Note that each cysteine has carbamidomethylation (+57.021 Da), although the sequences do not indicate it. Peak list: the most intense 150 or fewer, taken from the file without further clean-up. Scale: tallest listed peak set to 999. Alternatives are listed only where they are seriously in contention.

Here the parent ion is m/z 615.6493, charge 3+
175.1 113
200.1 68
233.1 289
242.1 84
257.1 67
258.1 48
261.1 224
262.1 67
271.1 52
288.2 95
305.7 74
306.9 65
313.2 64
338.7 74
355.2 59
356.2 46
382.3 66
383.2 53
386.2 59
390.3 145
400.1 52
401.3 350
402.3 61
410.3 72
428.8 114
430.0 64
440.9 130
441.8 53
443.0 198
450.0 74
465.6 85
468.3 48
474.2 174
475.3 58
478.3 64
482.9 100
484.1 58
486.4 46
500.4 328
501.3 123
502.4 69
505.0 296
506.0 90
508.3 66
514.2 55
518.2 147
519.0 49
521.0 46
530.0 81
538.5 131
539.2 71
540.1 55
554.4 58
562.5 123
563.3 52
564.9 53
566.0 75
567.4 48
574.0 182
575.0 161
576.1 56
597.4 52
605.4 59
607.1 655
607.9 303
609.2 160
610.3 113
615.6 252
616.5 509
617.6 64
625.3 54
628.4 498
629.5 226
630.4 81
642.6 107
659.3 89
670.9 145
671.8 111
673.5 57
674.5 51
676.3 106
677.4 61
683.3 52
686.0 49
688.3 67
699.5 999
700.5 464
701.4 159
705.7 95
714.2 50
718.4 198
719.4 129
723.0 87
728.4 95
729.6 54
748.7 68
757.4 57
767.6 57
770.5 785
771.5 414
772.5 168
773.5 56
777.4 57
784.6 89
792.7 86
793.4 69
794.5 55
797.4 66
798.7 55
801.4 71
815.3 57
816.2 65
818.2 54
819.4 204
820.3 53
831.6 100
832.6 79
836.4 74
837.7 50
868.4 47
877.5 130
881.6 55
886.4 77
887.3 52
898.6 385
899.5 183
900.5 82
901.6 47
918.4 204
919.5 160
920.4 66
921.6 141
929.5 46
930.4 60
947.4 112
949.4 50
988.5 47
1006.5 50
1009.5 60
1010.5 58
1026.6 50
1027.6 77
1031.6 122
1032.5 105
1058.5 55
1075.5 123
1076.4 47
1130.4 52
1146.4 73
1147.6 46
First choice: FLEDGPCQQAAQVLIR 0.99
Chemical formula: C80H129N23O25S
Calculated monoisotopic mass: 1843.9251 Da
Precursor error: +0.5 ppm
Explained intensity: 42%
Backbone bonds with an ion: 14 of 15
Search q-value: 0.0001
Source protein: PH-interacting protein (PHIP, Q8WWQ0)
Protein positions: 22-37
Organism: Homo sapiens
Observed mass: 1843.926 Da
Residues the ladder does not order: F1-L2
Labelled peaks: {"175.1": "y1", "288.2": "y2", "401.3": "y3", "500.4": "y4", "628.4": "y5", "699.5": "y6", "770.5": "y7", "898.6": "y8", "1026.6": "y9", "642.6": "y11++", "670.9": "y12++", "728.4": "y13++", "261.1": "b2", "390.3": "b3", "659.3": "b6", "819.4": "b7", "947.4": "b8", "474.2": "b8++", "1075.5": "b9", "538.5": "b9++", "1146.4": "b10", "574.0": "b10++", "609.2": "b11++", "723.0": "b13++", "233.1": "a2", "402.3": "y3 isotope", "501.3": "y4 isotope", "629.5": "y5 isotope", "700.5": "y6 isotope", "771.5": "y7 isotope", "820.3": "b7 isotope", "899.5": "y8 isotope", "1076.4": "b9 isotope", "1147.6": "b10 isotope"}

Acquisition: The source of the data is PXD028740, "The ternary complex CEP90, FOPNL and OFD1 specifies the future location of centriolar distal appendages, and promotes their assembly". The sample was sourced from Homo sapiens. BioID proximity labelling with FOPNL as bait was used to find proteins near the centrosomal pool of FOPNL in human cells. Centrosome-nucleus complexes from Flp-In HEK293 cells expressing myc-BirA-FOPNL or myc-BirA alone were purified on streptavidin and analysed by label-free LC-MS/MS, with 2 and 3 replicates respectively. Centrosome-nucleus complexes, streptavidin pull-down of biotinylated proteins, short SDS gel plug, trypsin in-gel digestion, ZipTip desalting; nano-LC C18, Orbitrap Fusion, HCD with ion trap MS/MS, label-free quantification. Sample conditions: strain: HEK293 Flp-In T-REx; material: centrosome-nucleus complexes; extract: streptavidin pull-down (BioID). Protease: trypsin. The spectra come from Orbitrap Fusion, and fragmentation was by CID. MS2 resolution: low (0.5 m/z tolerance).